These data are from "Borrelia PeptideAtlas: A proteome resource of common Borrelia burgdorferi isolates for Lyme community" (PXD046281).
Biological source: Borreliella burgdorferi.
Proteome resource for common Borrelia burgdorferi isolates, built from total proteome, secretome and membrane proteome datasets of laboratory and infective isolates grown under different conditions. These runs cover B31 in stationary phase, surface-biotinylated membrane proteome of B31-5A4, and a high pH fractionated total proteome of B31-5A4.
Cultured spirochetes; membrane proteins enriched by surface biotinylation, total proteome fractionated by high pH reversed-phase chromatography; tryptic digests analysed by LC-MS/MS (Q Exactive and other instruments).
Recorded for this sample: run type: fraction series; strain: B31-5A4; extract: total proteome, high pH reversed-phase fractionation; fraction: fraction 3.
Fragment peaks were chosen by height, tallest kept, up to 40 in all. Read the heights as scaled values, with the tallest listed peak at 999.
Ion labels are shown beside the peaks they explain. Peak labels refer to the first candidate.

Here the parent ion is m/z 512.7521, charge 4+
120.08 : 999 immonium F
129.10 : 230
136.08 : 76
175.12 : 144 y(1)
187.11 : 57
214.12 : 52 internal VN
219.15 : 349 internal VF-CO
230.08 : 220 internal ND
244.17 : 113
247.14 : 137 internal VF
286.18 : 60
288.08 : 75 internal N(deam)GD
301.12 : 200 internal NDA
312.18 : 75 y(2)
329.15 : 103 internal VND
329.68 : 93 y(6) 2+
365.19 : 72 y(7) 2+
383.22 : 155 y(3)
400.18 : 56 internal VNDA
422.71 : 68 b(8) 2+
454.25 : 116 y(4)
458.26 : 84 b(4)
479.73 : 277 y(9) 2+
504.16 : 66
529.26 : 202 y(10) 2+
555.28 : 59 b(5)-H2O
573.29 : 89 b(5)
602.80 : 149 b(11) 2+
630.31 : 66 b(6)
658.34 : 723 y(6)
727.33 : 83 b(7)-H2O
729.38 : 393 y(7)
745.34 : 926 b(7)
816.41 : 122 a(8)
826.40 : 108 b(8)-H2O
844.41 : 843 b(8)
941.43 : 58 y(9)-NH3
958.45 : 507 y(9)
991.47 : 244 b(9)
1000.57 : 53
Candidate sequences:
1. KLSEN(deam)GDVFVNDAFGAAHR, probability 99%
Modified residues: deamidation on N5
Chemical formula: C89H134N26O30
Calculated monoisotopic mass: 2046.9759 Da
Bond coverage: 14 of 18
Precursor neutral mass: 2046.979 Da